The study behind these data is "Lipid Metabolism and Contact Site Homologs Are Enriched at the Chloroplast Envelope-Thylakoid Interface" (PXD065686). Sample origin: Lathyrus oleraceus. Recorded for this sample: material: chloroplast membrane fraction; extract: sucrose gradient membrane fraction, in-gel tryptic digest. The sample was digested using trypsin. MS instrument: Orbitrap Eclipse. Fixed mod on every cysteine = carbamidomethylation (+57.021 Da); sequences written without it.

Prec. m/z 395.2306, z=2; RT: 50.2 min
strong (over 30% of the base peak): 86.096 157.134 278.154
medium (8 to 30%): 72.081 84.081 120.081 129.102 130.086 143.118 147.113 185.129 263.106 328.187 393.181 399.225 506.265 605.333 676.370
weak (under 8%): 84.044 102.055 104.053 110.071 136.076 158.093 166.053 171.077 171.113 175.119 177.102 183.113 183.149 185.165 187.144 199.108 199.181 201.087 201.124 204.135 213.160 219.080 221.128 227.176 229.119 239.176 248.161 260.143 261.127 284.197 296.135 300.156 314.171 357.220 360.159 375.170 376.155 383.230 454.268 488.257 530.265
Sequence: LAVLDMK
Assignment confidence: 99%
Not ruled out: none in contention
Chemical formula: C35H64N8O10S
Precursor mass error: +0.0 ppm
Share of listed intensity explained: 83%
Cleavages seen: 6 of 6
From protein: Uncharacterized protein (KIW84_071551, A0A9D4ZTV3)
Position in protein: 113-119
Protein's organism: Pisum sativum
Residues whose order the peaks leave open: none
What each peak is: 72.081: imm(V), 84.081: imm(K-NH3), 86.096: imm(L/I), 104.053: imm(M), 129.102: y1-H2O, 130.086: y1-NH3, 143.118: AV-CO internal, 147.113: y1, 157.134: a2, 171.113: AV internal, 185.129: b2, 185.165: VL-CO internal, 201.124: LD-CO internal, 213.160: VL internal, 229.119: LD internal, 260.143: y2-H2O, 261.127: y2-NH3, 278.154: y2, 284.197: b3, 328.187: VLD internal, 360.159: LDM internal, 375.170: y3-H2O, 376.155: y3-NH3, 393.181: y3, 399.225: AVLD internal, 488.257: y4-H2O, 506.265: y4, 605.333: y5, 676.370: y6